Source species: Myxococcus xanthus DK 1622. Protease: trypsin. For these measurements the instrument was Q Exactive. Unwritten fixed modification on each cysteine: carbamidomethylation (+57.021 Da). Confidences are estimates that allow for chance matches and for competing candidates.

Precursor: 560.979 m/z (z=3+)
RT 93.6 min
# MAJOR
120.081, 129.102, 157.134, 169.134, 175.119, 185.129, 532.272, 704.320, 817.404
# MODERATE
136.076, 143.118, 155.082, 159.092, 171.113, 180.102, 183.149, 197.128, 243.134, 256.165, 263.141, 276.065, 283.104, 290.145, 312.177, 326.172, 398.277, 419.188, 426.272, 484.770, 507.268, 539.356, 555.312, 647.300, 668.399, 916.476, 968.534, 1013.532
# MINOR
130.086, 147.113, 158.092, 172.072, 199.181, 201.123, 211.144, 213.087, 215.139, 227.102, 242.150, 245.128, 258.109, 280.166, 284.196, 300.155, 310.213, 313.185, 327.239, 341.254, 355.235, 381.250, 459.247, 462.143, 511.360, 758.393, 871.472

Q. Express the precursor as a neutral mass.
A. From (m/z − 1.00728) × 3 we get 1679.915 Da.

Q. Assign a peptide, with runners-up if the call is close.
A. LAALGIEPVLGDLEDR
Reliability: 99%

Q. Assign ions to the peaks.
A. [(175.119, "y1"), (290.145, "y2"), (419.188, "y3"), (532.272, "y4"), (647.300, "y5"), (704.320, "y6"), (817.404, "y7"), (916.476, "y8"), (1013.532, "y9"), (507.268, "y9 2+"), (185.129, "b2"), (256.165, "b3"), (426.272, "b5"), (539.356, "b6"), (668.399, "b7"), (158.092, "y1-NH3"), (157.134, "a2"), (398.277, "a5"), (511.360, "a6"), (143.118, "internal LG-CO"), (169.134, "internal PV-CO"), (171.113, "internal LG"), (197.128, "internal PV"), (215.139, "internal IE-CO"), (227.102, "internal EP"), (242.150, "internal ALG"), (243.134, "internal IE"), (284.196, "internal LGI"), (300.155, "internal GIE"), (310.213, "internal PVL"), (313.185, "internal AALG"), (326.172, "internal EPV"), (355.235, "internal ALGI")]

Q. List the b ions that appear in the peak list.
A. b2, b3, b5, b6 and b7.